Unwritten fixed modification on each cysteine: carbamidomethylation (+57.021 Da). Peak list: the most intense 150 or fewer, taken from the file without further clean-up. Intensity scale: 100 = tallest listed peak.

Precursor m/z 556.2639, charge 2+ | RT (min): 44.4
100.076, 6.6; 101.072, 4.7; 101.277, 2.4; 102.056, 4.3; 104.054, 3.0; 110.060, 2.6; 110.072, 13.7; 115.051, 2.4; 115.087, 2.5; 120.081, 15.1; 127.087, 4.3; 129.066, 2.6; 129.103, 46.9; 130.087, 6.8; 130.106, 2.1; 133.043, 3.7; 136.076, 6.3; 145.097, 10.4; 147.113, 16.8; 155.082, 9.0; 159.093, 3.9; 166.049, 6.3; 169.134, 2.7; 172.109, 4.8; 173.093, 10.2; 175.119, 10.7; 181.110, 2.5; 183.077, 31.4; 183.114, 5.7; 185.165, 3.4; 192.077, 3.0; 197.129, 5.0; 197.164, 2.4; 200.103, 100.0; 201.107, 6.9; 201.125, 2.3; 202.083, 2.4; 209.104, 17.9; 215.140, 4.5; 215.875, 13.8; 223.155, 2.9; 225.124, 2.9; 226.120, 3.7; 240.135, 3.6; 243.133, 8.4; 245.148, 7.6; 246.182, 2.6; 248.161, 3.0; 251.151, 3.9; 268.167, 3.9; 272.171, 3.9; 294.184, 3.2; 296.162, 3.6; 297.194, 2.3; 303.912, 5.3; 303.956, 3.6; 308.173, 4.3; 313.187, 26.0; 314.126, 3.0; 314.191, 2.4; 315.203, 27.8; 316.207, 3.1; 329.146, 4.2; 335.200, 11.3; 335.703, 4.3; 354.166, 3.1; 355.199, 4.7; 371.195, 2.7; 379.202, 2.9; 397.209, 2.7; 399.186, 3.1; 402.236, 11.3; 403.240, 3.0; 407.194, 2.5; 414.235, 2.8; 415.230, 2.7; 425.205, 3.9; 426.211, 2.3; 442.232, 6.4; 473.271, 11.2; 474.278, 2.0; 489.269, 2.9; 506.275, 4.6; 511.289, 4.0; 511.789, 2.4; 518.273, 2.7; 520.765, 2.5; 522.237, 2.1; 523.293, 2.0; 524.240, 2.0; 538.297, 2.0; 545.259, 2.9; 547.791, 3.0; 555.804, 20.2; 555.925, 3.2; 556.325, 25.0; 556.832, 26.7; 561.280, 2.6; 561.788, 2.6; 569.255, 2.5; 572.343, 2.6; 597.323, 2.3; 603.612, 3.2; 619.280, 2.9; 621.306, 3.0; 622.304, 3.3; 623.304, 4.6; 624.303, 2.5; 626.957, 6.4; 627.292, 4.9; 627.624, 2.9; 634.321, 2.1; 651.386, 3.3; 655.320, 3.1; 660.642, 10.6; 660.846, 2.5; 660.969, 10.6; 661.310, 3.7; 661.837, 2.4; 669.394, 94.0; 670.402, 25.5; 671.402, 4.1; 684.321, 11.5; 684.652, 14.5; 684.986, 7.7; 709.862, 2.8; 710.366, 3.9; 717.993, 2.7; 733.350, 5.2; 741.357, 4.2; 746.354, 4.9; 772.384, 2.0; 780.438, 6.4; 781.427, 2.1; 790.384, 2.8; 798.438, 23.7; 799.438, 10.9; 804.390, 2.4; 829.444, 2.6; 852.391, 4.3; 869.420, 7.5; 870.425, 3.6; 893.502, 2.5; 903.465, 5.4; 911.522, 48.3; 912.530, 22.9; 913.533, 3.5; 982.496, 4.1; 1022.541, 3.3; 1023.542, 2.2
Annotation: y1 +R = 175.119, y5 = 684.321, b2 +QA = 200.103, b3 +L = 313.187, b2-NH3 = 183.077, b3-NH3 = 296.162, a1 = 101.072, a2 = 172.109, imm M = 104.054, imm Y = 136.076, b2 13C = 201.107, b3 13C = 314.191
Leading candidate: QALDQAYM(+15.99)R
Assignment confidence: 0.60
Next best: nothing close
Further peaks fit a co-eluting peptide: AQLEPVASPAK, charge 2, m/z 555.81; its peaks: y1 = 147.113, y3 = 315.203, y4 = 402.236, b4 = 442.232, y5 = 473.271, y6 = 572.343, y7 = 669.394, y8 = 798.438, y9 = 911.522

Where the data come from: Sample: Mus musculus. Experimental condition: genotype: wild type; health: healthy. Protease used: trypsin. Run on Q Exactive HF-X, fragmented with HCD.